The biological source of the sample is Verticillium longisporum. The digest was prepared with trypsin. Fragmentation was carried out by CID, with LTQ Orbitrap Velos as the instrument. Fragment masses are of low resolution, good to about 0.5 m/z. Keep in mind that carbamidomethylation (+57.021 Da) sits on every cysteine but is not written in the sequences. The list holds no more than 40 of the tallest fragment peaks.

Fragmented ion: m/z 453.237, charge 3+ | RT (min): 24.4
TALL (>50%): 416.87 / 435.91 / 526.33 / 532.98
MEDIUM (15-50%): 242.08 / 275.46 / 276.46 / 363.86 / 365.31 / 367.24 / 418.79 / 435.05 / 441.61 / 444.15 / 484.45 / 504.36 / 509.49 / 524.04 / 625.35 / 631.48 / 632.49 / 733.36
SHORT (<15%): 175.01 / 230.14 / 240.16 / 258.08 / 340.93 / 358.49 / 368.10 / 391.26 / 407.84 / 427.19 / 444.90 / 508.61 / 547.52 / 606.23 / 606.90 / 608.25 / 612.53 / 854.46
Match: PANSGVVTQLDEK (99%)
Modified residues: none; Formula: C57H96N16O22; Precursor neutral mass: 1356.689 Da; Stretches of unproven order: P1-G5
Interpreted peaks: 276.46: y2; 363.86: b8^2; 367.24: y6^2; 391.26: y3; 416.87: y7^2; 418.79: b9-H2O^2; 427.19: b5; 484.45: b10^2; 504.36: y4; 526.33: b6; 532.98: b11-H2O^2; 606.23: b12^2; 625.35: b7; 632.49: y5; 733.36: y6; 854.46: b9